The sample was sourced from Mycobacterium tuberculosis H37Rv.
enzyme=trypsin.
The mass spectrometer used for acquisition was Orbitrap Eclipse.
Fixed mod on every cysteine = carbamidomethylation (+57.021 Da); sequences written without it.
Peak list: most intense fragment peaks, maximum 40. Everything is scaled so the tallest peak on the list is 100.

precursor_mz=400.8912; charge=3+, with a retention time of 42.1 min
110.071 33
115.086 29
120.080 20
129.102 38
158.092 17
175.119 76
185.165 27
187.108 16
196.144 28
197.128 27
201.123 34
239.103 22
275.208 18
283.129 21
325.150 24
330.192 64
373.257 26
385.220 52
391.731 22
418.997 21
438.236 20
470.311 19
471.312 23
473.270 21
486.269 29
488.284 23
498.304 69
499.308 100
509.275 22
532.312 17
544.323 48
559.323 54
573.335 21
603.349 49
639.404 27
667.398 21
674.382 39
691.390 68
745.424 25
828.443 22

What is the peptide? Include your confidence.
* QDVLAAAEQKK | 99%

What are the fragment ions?
129.10 = y1-H2O, 275.21 = y2, 325.15 = b3-H2O, 438.24 = b4-H2O, 509.28 = b5-H2O, 532.31 = y4, 603.35 = y5, 674.38 = y6, 745.42 = y7

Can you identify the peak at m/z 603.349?
That peak, m/z 603.349, is y5: the last 5 residues (AEQKK), charge 1+.